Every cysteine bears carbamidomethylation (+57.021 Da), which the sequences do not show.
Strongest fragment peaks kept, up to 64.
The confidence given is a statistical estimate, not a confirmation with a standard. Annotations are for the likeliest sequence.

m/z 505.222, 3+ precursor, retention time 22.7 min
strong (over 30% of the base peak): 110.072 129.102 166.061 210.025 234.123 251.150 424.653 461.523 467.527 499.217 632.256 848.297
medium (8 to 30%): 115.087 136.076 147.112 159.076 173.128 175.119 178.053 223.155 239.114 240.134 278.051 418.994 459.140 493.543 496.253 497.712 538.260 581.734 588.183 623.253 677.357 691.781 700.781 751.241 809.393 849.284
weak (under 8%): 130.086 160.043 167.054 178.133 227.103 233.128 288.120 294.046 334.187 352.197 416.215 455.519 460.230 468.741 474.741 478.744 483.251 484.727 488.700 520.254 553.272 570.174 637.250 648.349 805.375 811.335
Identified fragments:
y1 +K 147.112
y4 +E(+37.96)CN 588.183
y5 +Y 751.241
y6 +P 848.297
y6 2+ 424.653
y7 2+ +K 488.700
y9 2+ +GE 581.734
y10 2+ +T 632.256
y11 2+ +H 700.781
y11 3+ 467.527
b2 +IH 251.150
b3 +T 352.197
b5 +GE 538.260
y1-H2O 129.102
y1-NH3 130.086
y4-H2O 570.174
y10-H2O 2+ 623.253
y11-H2O 2+ 691.781
b3-H2O 334.187
b5-H2O 520.254
b6-H2O 648.349
a2 223.155
precursor-H2O 3+ 499.217
internal TG 159.076
internal HT 239.114
internal TGE 288.120
internal TGEK 416.215
H immonium 110.072
Y immonium 136.076
Leading candidate: IHTGEKPYECNK with a potassium ion in place of a proton (+37.956 Da); the site is not settled
P(correct): 90%
Precursor neutral mass: 1512.644 Da

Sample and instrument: The material is from Homo sapiens. Sample conditions: strain: HEK293T; material: cells; genotype: FLAG-KAP1 overexpression. The digestion used trypsin. Fragmentation by HCD; spectra measured on Q Exactive.